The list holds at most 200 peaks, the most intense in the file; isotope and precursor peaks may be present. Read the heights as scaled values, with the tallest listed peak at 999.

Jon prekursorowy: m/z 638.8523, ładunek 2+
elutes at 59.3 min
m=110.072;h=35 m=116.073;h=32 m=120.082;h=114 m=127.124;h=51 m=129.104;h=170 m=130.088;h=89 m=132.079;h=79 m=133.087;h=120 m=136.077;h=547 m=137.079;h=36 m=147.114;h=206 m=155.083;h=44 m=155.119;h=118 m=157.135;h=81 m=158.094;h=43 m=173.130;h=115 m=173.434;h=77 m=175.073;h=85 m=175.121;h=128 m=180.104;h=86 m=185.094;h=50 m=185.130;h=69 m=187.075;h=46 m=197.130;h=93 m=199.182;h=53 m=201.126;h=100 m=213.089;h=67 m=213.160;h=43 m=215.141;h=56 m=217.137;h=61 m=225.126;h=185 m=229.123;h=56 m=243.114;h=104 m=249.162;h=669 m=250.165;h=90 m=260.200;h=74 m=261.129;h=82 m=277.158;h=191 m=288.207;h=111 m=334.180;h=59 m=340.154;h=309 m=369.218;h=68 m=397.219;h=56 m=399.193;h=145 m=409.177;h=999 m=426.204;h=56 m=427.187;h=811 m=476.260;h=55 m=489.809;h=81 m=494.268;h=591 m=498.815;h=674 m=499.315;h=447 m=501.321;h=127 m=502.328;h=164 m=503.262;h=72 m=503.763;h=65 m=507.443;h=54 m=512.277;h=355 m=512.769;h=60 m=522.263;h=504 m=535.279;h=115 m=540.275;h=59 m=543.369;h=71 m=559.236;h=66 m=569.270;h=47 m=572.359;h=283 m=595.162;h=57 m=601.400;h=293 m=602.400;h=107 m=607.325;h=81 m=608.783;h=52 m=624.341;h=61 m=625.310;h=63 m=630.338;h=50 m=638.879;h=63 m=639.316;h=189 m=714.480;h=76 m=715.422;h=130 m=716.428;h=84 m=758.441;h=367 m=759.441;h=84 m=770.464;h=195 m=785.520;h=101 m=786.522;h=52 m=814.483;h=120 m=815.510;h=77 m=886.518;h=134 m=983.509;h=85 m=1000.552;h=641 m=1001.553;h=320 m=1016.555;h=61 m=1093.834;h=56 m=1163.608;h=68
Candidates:
1. IYNQWANVIR (confidence 0.99)
PTMs: none
Chemical formula: C59H89N17O15
Monoisotopic mass: 1275.6724 Da
Explained intensity: 26%
Bonds covered: 7 of 9
Measured neutral mass: 1275.690 Da
Interpreted peaks: 136.077: imm. Y, 137.079: imm. Y isotope, 158.094: y1-NH3, 175.121: y1, 249.162: a2, 250.165: a2 isotope, 277.158: b2, 288.207: y2, 501.321: y4, 572.359: y5, 630.338: precursor-NH3++, 758.441: y6, 759.441: y6 isotope, 1000.552: y8, 1001.553: y8 isotope, 1163.608: y9

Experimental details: Proteins were proteolysed with trypsin. Note that the data were acquired on Orbitrap Fusion with HCD fragmentation.